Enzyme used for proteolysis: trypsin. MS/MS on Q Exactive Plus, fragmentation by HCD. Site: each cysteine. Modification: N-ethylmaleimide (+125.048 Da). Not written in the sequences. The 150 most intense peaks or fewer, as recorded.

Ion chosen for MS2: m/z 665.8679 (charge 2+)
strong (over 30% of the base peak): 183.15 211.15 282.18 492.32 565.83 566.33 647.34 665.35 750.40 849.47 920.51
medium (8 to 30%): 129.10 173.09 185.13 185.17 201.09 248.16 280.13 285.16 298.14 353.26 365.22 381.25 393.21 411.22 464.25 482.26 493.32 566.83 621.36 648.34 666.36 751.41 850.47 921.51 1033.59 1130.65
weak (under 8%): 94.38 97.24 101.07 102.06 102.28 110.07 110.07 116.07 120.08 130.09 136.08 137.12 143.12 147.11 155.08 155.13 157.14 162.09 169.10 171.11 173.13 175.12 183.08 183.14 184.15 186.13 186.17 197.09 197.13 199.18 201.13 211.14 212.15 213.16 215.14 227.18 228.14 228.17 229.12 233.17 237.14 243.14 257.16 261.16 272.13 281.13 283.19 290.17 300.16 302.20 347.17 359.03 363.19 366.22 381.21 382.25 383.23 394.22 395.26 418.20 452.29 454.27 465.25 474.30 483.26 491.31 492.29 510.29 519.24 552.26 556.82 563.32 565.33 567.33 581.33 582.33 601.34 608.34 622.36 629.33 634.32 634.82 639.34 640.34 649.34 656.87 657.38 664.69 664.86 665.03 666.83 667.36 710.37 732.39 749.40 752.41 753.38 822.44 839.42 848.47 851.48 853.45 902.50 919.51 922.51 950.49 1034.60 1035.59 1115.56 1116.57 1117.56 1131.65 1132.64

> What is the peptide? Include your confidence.
EAPLAVEEPPIR(+10)
Match confidence: 0.99
Next best: n/a

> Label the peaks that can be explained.
y1 +R(+10) 185.13, y3 +PI 395.26, y4 +P 492.32, y5 +E 621.36, y6 +E 750.40, y7 +V 849.47, y8 +A 920.51, y9 +L 1033.59, y10 +P 1130.65, y10^2 565.83, y11^2 +A 601.34, b2 +EA 201.09, b3 +P 298.14, b4 +L 411.22, b5 +A 482.26, b6 +V 581.33, b7 +E 710.37, b8 +E 839.42, y6-18 732.39, y8-18 902.50, y10-18^2 556.82, b2-18 183.08, b3-18 280.13, b4-18 393.21, b5-18 464.25, b6-18 563.32, a1 102.06, a2 173.09, a4 383.23, a5 454.27, int(AV-28) 143.12, int(AP) 169.10, int(AV) 171.11, int(PL-28) 183.15, int(VE-28) 201.13, int(PL) 211.15, int(VE) 229.12, int(APL) 282.18, int(AVE) 300.16, int(PLAV) 381.25, int(PLAVE) 510.29, int(PLAVEE) 639.34, int(PL-28) isotope 184.15, int(PL) isotope 212.15, b3-18 isotope 281.13, int(APL) isotope 283.19, int(PLAV) isotope 382.25, b4-18 isotope 394.22, b5-18 isotope 465.25, b5 isotope 483.26, y4 isotope 493.32, y10^2 isotope 566.33, y10^2 2nd isotope 566.83, y10^2 3rd isotope 567.33, b6 isotope 582.33, y5 isotope 622.36, int(PLAVEE) isotope 640.34, y6 isotope 751.41, y6 2nd isotope 752.41, y7 isotope 850.47, y7 2nd isotope 851.48, y8 isotope 921.51, y8 2nd isotope 922.51, y9 isotope 1034.60, y10 isotope 1131.65